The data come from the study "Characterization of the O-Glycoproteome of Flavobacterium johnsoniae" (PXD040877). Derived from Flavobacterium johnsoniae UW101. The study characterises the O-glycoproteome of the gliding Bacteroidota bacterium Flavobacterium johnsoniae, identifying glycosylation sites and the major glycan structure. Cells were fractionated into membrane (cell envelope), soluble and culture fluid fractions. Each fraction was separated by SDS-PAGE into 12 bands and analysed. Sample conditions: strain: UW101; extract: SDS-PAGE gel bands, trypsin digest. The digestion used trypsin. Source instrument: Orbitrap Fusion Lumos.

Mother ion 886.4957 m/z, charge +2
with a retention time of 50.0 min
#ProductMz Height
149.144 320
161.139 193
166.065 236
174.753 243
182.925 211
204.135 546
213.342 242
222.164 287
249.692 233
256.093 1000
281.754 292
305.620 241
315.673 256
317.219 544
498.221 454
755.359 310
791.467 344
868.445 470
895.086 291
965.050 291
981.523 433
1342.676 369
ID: [Delta:H(2)C(2)]-NDLEKEIIVFDILGK
How sure: 0.85
Competing matches: another sequence or form (confidence 0.15)
Mods: an acetaldehyde adduct on the N-terminus
Monoisotopic mass: 1770.9768 Da
Bonds covered: 8 of 14
Protein: Secretion system C-terminal sorting domain-containing protein (Fjoh_0547, A5FMH8)
Species: Flavobacterium johnsoniae
Neutral mass: 1770.977 Da
Assigned peaks: b(2) 256.093 | y(2) 204.135 | y(3) 317.219 | b(7) 868.445 | b(4) 498.221 | b(8) 981.523 | b(11) 1342.676 | y(7) 791.467 | b(6) 755.359